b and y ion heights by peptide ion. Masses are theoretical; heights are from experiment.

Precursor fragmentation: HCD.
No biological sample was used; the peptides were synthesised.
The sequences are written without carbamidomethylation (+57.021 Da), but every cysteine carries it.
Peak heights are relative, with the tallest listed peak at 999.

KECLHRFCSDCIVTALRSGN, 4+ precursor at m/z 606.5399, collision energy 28
-----
133.061:200 y1
309.172:18 y6(2+)
359.696:73 y7(2+)
409.230:38 y8(2+)
433.215:71 y4
445.197:21 b10(3+)
498.541:139 b11(3+)
531.260:16 b4
546.299:287 y5
569.258:21 b13(3+)
602.941:109 b14(3+)
617.337:306 y6
667.292:183 b10(2+)
716.348:49 b17(3+)
718.384:999 y7
747.308:914 b11(2+)
803.850:819 b12(2+)
817.453:189 y8
853.384:152 b13(2+)
-----

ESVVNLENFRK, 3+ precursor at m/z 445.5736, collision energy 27
-----
147.113:32 y1
217.082:20 b2
225.645:2 y3(2+)
282.666:19 y4(2+)
303.214:16 y2
316.150:3 b3
347.188:40 y5(2+)
403.730:217 y6(2+)
450.282:29 y3
460.751:934 y7(2+)
510.285:999 y8(2+)
529.262:6 b5
559.819:213 y9(2+)
564.325:164 y4
603.336:76 y10(2+)
642.346:2 b6
693.368:275 y5
806.452:122 y6
920.495:95 y7
1019.563:12 y8
-----

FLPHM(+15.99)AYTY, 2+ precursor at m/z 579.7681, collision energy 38
-----
182.081:999 y1
261.160:170 b2
283.129:449 y2
358.213:7 b3
446.192:14 y3
495.271:69 b4
642.307:75 b5
713.344:112 b6
801.324:24 y6
876.407:21 b7
898.376:29 y7
-----

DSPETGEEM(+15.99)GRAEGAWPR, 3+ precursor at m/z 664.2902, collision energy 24
-----
175.119:55 y1
203.066:136 b2
272.172:30 y2
429.162:71 b4
500.260:33 y9(2+)
530.209:57 b5
573.777:45 y10(2+)
586.310:48 y5
638.299:165 y11(2+)
702.820:136 y12(2+)
731.331:872 y13(2+)
781.854:999 y14(2+)
786.389:58 y7
846.376:433 y15(2+)
894.902:806 y16(2+)
-----

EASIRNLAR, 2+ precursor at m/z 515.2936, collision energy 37
-----
175.119:999 y1
201.087:198 b2
246.156:148 y2
288.119:117 b3
315.196:35 y5(2+)
336.177:6 b6(2+)
359.240:124 y3
371.738:72 y6(2+)
392.719:15 b7(2+)
401.203:8 b4
415.254:80 y7(2+)
450.772:709 y8(2+)
473.283:420 y4
557.304:78 b5
629.384:19 y5
671.347:113 b6
742.468:8 y6
784.431:123 b7
829.500:14 y7
855.468:251 b8
900.537:4 y8
-----

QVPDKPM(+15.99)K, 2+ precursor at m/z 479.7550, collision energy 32
-----
147.113:576 y1
228.134:277 b2
366.191:543 y6(2+)
391.201:153 y3
519.296:203 y4
731.376:999 y6
-----

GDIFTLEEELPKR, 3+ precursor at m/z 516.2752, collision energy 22
-----
173.056:38 b2
175.119:4 y1
257.179:7 y4(2+)
286.140:139 b3
321.700:6 y5(2+)
386.222:9 y6(2+)
400.267:17 y3
433.208:32 b4
450.743:54 y7(2+)
507.285:139 y8(2+)
513.351:8 y4
534.256:22 b5
557.809:572 y9(2+)
631.343:999 y10(2+)
642.393:9 y5
647.340:7 b6
687.885:169 y11(2+)
771.436:13 y6
900.479:16 y7
1013.563:5 y8
-----

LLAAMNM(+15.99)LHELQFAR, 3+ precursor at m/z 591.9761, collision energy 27
-----
175.119:21 y1
227.175:243 b2
246.156:11 y2
298.213:58 b3
369.250:8 b4
393.224:23 y3
450.738:8 y7(2+)
507.280:4 y8(2+)
521.283:24 y4
580.798:20 y9(2+)
634.367:32 y5
637.819:88 y10(2+)
703.339:180 y11(2+)
738.858:258 y12(2+)
763.410:49 y6
774.377:999 y13(2+)
830.919:125 y14(2+)
900.469:79 y7
1013.553:28 y8
1160.588:3 y9
1274.631:7 y10
-----

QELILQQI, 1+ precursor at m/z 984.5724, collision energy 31
-----
132.102:40 y1
258.108:364 b2
260.160:186 y2
371.193:999 b3
388.219:58 y3
484.277:444 b4
501.303:48 y4
597.361:112 b5
614.387:65 y5
725.419:50 b6
-----

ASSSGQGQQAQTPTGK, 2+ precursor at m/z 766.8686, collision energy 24
-----
147.113:41 y1
159.076:28 b2
204.134:107 y2
333.140:40 b4
402.235:999 y4
503.282:537 y5
518.221:137 b6
572.291:57 y11(2+)
575.242:53 b7
600.802:113 y12(2+)
631.341:173 y6
644.318:136 y13(2+)
687.834:264 y14(2+)
702.378:212 y7
703.301:68 b8
731.350:59 y15(2+)
830.437:218 y8
902.396:103 b10
958.495:87 y9
1015.517:499 y10
1030.455:165 b11
1131.503:302 b12
1143.575:51 y11
1200.597:128 y12
1329.603:51 b14
-----

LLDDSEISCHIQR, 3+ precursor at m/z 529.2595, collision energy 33
-----
175.119:270 y1
227.175:358 b2
277.164:40 y4(2+)
303.178:386 y2
342.202:53 b3
357.179:46 y5(2+)
400.695:192 y6(2+)
416.262:249 y3
457.229:277 b4
457.237:277 y7(2+)
521.759:89 y8(2+)
544.261:4 b5
553.320:288 y4
565.275:386 y9(2+)
622.788:255 y10(2+)
673.304:15 b6
680.302:783 y11(2+)
713.351:264 y5
736.844:236 y12(2+)
800.383:999 y6
913.467:349 y7
1042.510:81 y8
1129.542:62 y9
1170.510:8 b10
1244.569:23 y10
1359.596:9 y11
-----